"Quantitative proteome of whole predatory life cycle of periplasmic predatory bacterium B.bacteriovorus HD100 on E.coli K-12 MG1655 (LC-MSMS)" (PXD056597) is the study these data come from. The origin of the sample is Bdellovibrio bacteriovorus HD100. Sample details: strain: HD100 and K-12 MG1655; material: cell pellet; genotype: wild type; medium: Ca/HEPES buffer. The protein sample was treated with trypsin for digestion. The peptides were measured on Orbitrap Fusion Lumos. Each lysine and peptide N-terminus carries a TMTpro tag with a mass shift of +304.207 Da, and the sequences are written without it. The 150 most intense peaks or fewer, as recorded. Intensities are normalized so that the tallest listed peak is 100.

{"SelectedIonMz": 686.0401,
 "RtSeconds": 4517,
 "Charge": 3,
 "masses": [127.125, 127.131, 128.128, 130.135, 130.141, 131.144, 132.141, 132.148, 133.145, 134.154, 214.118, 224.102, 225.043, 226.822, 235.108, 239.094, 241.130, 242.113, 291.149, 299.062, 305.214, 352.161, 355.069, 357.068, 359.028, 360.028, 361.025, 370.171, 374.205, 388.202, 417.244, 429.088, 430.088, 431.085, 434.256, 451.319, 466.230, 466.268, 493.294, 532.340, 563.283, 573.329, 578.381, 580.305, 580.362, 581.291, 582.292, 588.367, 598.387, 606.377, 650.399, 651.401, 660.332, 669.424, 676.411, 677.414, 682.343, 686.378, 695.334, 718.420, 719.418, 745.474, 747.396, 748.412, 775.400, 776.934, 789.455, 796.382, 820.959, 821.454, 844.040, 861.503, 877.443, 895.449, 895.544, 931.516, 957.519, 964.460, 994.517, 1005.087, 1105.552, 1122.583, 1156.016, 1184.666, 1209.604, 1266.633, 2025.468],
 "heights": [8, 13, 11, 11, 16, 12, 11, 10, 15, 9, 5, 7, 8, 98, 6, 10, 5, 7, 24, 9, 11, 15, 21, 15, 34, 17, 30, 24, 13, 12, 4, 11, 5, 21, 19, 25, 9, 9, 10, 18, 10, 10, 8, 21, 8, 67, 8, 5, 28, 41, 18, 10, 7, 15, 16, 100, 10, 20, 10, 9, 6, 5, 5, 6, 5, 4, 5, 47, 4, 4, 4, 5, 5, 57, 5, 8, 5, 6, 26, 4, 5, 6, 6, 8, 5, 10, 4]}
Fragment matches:
| m/z | ion |
|---|---|
| 451.319 | y1+ |
| 598.387 | y2+ |
| 669.424 | y3+ |
| 931.516 | y5+ |
| 466.268 | y5++ |
| 1184.666 | y8+ |
| 434.256 | b1+ |
| 581.291 | b2+ |
| 775.400 | b4+ |
| 563.283 | b2-H2O+ |
| 660.332 | b3-H2O+ |
| 305.214 | tag ion |
| 127.125 | reporter |
| 127.131 | reporter |
| 128.128 | reporter |
| 130.135 | reporter |
| 130.141 | reporter |
| 131.144 | reporter |
| 132.141 | reporter |
| 132.148 | reporter |
| 133.145 | reporter |
| 134.154 | reporter |
| 582.292 | b2+ isotope |
Candidate peptides:
  EM[+15.9949]PPPPGVDFAFK	99%
Modified residues: oxidation on M2
Calculated monoisotopic mass: 2055.0996 Da
Precursor mass error: -0.6 ppm
Matched intensity: 26%
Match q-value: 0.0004
From protein: NolG efflux transporter (B9G79_10045, A0A1Z3N8S7)
Precursor neutral mass: 2055.098 Da